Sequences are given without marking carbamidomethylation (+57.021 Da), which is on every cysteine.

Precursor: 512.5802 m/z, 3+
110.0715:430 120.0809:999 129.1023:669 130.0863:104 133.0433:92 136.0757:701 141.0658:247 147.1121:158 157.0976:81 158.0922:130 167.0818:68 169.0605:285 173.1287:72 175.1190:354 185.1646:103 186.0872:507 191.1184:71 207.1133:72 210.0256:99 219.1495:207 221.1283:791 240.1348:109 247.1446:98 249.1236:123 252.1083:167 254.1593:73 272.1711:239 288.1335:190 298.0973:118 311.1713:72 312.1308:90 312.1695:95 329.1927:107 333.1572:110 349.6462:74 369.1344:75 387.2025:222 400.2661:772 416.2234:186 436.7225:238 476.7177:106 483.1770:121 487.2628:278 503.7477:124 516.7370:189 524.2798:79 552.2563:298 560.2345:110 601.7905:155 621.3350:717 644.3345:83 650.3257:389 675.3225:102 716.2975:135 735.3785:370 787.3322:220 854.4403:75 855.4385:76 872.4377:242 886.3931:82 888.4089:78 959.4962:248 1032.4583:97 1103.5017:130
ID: HFDGTTGAVYASPGR (near certain, 99%)
Mods: none
Formula: C67H98N20O22
Share of listed intensity explained: 30%
Bonds covered: 7 of 14
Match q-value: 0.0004
Residues the ladder does not order: H1-G7, P13-G14
Peak identities: 175.1190 y1 +R, 329.1927 y3 +PG, 416.2234 y4 +S, 487.2628 y5 +A, 650.3257 y6 +Y, 716.2975 b7, 787.3322 b8 +A, 886.3931 b9 +V, 158.0922 y1-NH3, 312.1695 y3-NH3, 349.6462 b7-H2O++, 110.0715 immonium H, 120.0809 immonium F, 136.0757 immonium Y

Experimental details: The sample: organism: human gut metagenome; material: feces; clinical group: healthy; extract: protein fraction from sequential DNA/RNA/protein extraction, in-gel tryptic digest. Digestion protease: trypsin. Analysis was carried out on Q Exactive HF.